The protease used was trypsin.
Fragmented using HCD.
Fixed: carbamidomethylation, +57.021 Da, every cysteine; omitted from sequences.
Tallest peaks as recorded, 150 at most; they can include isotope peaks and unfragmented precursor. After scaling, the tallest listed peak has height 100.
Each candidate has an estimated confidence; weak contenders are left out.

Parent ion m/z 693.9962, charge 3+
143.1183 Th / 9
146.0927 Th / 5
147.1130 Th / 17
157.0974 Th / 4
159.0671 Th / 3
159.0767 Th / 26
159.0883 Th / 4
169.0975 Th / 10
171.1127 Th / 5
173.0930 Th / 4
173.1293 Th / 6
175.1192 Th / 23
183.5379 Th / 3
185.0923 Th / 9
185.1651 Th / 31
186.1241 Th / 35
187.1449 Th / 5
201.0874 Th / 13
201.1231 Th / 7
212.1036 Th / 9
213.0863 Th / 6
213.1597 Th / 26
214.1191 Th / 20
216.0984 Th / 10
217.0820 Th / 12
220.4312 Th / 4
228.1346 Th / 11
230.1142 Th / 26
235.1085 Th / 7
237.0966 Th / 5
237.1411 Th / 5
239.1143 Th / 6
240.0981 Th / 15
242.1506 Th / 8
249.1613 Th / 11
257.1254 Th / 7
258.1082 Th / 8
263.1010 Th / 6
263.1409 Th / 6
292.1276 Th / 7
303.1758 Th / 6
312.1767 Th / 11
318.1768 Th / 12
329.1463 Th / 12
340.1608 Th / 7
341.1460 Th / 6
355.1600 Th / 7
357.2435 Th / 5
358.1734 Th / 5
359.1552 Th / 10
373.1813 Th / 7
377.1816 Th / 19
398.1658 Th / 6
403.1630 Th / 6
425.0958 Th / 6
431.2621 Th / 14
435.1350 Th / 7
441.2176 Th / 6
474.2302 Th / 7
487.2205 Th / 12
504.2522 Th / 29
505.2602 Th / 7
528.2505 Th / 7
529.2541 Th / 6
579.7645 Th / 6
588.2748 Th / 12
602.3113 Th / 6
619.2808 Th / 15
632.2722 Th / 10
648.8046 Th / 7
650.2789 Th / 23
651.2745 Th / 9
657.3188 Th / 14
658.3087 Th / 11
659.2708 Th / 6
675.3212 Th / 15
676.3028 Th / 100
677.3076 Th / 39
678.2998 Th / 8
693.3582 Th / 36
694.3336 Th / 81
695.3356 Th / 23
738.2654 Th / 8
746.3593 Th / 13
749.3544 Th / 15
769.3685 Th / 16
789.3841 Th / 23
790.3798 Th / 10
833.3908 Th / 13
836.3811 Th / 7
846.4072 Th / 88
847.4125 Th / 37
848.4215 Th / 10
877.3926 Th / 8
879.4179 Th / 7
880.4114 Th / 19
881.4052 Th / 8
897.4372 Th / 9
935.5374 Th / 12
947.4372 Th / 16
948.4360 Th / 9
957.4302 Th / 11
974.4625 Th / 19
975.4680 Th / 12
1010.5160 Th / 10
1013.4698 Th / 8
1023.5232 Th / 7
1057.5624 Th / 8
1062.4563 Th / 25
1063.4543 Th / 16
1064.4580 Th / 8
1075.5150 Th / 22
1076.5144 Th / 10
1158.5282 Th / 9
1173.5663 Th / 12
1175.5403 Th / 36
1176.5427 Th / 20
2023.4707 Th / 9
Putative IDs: {"SAAEQYVQQTQGLGDNSGAR": "secure"}
Monoisotopic mass: 2078.9617 Da; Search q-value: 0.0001; Stretches of unproven order: S1-A2, N16-S17, G18-A19
Assigned peaks: 175.1192 y(1), 303.1758 y(3), 504.2522 y(5), 619.2808 y(6), 676.3028 y(7), 789.3841 y(8), 846.4072 y(9), 974.4625 y(10), 1075.5150 y(11), 159.0767 b(2), 230.1142 b(3), 359.1552 b(4), 487.2205 b(5), 650.2789 b(6), 749.3544 b(7), 373.1813 y(4)-NH3, 659.2708 y(7)-NH3, 957.4302 y(10)-NH3, 657.3188 y(13)-H2O++, 212.1036 b(3)-H2O, 341.1460 b(4)-H2O, 632.2722 b(6)-H2O, 216.0984 int SGA, 228.1346 int GLG, 329.1463 int AEQ, 340.1608 int QQT-H2O, 358.1734 int QQT, 505.2602 y(5) isotope, 677.3076 y(7) isotope, 847.4125 y(9) isotope, 848.4215 y(9) 2nd isotope, 975.4680 y(10) isotope, 1076.5144 y(11) isotope